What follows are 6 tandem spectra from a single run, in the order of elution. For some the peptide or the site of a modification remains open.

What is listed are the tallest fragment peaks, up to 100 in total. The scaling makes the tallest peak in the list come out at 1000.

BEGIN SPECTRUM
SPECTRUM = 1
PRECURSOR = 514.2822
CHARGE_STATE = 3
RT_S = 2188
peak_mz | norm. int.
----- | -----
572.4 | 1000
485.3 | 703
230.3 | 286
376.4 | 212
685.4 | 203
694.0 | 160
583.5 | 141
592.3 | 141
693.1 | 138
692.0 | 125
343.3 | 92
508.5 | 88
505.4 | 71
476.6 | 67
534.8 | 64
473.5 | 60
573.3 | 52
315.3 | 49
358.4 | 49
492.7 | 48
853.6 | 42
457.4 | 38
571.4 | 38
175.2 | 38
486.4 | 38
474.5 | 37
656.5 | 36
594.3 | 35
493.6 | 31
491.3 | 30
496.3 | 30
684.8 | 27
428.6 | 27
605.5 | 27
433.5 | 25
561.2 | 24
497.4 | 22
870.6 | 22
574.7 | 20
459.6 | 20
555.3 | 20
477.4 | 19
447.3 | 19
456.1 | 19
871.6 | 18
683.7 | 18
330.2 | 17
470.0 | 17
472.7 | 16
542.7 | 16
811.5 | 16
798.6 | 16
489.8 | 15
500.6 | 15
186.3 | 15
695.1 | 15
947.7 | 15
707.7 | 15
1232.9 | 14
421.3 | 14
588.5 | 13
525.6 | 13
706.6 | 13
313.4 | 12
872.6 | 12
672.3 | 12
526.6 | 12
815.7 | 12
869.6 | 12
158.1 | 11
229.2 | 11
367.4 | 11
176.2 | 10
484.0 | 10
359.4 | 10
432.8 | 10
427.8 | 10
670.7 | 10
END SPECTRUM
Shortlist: no peptide assigned

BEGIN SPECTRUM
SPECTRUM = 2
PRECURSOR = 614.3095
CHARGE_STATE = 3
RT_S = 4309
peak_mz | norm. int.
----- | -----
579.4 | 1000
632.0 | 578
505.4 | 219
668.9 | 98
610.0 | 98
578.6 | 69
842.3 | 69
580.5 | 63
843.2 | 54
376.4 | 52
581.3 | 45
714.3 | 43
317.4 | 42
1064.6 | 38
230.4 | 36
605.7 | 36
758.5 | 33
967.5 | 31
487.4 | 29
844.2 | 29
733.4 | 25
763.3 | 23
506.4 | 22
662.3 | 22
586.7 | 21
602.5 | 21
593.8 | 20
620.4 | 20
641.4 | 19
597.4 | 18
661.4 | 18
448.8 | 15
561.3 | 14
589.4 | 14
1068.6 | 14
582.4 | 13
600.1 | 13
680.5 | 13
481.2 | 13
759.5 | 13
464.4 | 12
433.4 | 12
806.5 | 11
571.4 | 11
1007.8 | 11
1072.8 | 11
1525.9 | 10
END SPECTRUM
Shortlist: {"[TMT6plex]-SFDTPPPPMDEK[TMT6plex] with a sodium ion in place of a proton (+21.982 Da); the site is not settled": 0.90}
Fragment matches:
579.4	b3
632.0	y9(2+)
505.4	y2
668.9	b10(2+)
580.5	b3 isotope
376.4	y1
317.4	b1
1064.6	y7
967.5	y6
487.4	y2-H2O
733.4	b11(2+)
763.3	y11(2+)
506.4	y2 isotope
662.3	b4-H2O
680.5	b4
464.4	b2

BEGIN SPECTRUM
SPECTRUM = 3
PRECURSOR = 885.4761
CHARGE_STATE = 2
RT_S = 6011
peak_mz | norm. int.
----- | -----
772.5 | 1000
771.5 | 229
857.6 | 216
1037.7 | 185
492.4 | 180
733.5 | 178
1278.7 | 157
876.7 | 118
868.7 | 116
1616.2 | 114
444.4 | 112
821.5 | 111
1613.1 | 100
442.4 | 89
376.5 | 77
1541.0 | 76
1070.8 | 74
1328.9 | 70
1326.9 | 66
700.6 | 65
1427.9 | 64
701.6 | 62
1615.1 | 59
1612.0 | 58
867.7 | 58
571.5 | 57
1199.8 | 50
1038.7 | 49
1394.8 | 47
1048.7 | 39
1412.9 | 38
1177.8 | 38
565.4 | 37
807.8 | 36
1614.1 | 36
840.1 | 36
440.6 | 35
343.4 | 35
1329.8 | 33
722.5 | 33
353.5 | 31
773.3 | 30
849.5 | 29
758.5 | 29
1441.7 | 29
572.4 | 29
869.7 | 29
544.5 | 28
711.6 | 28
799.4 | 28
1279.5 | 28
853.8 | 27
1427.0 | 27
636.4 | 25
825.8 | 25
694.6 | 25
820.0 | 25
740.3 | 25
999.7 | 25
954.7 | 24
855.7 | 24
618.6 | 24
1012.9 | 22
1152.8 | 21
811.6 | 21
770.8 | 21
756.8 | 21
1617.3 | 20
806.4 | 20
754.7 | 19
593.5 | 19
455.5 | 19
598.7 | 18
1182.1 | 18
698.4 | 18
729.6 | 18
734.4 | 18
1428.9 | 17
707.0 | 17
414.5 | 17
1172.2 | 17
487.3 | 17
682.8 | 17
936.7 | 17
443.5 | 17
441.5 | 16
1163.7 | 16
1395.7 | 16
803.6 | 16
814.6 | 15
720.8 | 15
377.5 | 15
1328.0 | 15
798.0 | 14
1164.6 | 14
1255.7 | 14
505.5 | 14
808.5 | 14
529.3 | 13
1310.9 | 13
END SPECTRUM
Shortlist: {"[TMT6plex]-LVEEAIQC[Carbamidomethyl]AEK[TMT6plex] with a sodium ion in place of a proton (+21.982 Da) (unlocalised)": 0.90}
Fragment matches:
771.5	b5
876.7	precursor-H2O(2+)
868.7	y5-H2O
442.4	b2
376.5	y1
1070.8	y7
1328.9	y9
700.6	b4
1427.9	y10
571.5	b3
1199.8	y8
1394.8	b10
343.4	b1
1329.8	y9 isotope
758.5	y4
869.7	y5-H2O isotope
999.7	y6
1012.9	b7
1428.9	y10 isotope
443.5	b2 isotope
1395.7	b10 isotope
377.5	y1 isotope

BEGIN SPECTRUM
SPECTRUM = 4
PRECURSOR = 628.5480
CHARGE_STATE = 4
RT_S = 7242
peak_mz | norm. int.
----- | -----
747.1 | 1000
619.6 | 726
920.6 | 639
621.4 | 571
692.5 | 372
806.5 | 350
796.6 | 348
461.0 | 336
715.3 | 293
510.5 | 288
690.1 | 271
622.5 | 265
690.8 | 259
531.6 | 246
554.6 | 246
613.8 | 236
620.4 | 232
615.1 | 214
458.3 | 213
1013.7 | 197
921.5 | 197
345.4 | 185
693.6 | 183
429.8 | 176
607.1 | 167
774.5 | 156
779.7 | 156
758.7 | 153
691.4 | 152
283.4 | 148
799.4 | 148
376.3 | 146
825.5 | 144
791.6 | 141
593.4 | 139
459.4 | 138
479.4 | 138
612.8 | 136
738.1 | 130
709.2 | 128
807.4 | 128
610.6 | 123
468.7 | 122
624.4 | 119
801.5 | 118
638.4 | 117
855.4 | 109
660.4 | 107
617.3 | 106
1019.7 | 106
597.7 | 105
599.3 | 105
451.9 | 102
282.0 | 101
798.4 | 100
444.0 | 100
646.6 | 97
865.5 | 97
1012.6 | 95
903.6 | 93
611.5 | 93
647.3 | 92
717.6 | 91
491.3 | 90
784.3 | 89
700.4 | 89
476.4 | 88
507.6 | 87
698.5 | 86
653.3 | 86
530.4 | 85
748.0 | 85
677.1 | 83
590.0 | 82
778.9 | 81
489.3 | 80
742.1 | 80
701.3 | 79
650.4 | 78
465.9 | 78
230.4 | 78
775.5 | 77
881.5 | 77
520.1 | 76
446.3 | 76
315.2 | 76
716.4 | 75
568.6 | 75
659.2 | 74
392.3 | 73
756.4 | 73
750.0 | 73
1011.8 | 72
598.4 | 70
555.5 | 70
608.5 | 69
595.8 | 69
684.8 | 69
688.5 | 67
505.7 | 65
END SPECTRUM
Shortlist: no confident match

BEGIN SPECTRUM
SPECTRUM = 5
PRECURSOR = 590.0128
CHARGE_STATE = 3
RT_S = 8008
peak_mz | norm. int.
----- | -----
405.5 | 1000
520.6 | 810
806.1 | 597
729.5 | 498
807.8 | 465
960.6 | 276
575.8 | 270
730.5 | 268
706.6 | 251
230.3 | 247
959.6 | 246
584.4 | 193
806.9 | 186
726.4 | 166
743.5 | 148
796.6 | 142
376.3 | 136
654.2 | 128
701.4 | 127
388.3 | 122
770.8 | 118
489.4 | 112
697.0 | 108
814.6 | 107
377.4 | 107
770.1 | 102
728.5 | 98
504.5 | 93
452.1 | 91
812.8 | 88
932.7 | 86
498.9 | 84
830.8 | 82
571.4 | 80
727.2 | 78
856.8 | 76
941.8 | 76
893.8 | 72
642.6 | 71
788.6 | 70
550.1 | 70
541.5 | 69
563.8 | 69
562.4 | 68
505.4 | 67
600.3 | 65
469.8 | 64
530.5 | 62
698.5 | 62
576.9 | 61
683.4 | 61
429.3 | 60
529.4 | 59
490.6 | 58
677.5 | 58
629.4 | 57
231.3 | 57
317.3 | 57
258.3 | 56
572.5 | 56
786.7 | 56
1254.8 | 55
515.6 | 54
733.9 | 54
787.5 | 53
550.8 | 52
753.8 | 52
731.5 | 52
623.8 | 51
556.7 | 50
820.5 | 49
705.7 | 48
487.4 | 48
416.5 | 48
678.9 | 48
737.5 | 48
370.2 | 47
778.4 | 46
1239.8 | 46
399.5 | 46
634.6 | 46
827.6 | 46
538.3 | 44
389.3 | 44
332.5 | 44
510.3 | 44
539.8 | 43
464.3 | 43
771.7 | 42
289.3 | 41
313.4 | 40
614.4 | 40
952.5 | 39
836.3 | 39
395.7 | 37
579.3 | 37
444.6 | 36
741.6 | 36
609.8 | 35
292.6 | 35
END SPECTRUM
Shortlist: {"[TMT6plex]-SVLAETEGILQK[TMT6plex] with a sodium ion in place of a proton (+21.982 Da); the site is not settled": 0.90}
Fragment matches:
520.6	y7(2+)
729.5	b5
726.4	y11(2+)
376.3	y1
701.4	a5
388.3	a2
697.0	b11(2+)
504.5	y2
469.8	y6(2+)
529.4	b3
317.3	b1
1239.8	y9

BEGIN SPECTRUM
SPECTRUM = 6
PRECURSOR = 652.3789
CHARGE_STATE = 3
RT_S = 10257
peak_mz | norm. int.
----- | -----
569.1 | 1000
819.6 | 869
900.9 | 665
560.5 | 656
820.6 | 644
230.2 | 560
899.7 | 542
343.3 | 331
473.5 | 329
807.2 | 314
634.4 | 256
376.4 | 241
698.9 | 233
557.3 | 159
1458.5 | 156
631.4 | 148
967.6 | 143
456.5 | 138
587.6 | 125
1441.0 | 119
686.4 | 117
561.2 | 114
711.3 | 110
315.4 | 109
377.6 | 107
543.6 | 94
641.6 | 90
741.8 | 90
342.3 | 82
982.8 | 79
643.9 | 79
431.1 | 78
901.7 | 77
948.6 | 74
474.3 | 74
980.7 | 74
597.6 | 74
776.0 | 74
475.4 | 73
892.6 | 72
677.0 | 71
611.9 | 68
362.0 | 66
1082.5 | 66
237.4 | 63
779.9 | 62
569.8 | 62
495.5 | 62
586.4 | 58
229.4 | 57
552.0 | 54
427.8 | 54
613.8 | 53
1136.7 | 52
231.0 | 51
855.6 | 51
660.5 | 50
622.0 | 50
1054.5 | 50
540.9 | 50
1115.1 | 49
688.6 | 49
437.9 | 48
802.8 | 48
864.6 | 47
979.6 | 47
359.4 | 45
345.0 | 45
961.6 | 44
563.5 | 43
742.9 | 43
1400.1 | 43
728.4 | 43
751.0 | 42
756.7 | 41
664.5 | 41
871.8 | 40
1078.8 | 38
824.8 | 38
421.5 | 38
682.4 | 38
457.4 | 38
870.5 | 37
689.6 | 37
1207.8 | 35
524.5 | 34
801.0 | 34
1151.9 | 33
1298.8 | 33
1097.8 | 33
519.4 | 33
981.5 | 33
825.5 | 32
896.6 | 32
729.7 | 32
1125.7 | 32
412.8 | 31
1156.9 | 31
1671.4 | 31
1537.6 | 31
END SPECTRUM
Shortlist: {"[TMT6plex]-ILTFDQLALESPK[TMT6plex] and a sodium ion in place of a proton (+21.982 Da), position not fixed by the fragments": 0.90}
Fragment matches:
560.5	y3
343.3	b1
473.5	y2
807.2	y12(2+)
376.4	y1
456.5	b2
315.4	a1
1136.7	b8-NH3
855.6	y6-H2O
457.4	b2 isotope
1097.8	y8-NH3

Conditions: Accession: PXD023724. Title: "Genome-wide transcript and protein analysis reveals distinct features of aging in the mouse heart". The sample under study is from Mus musculus. The sample: strain: Diversity Outbred; material: heart; mixed in run: 10 mice of ages 6, 12 and 18 months, both sexes. Cleaved with trypsin. Acquisition details: instrument Orbitrap Fusion, fragmentation CID. Fragment tolerance: 0.5 m/z.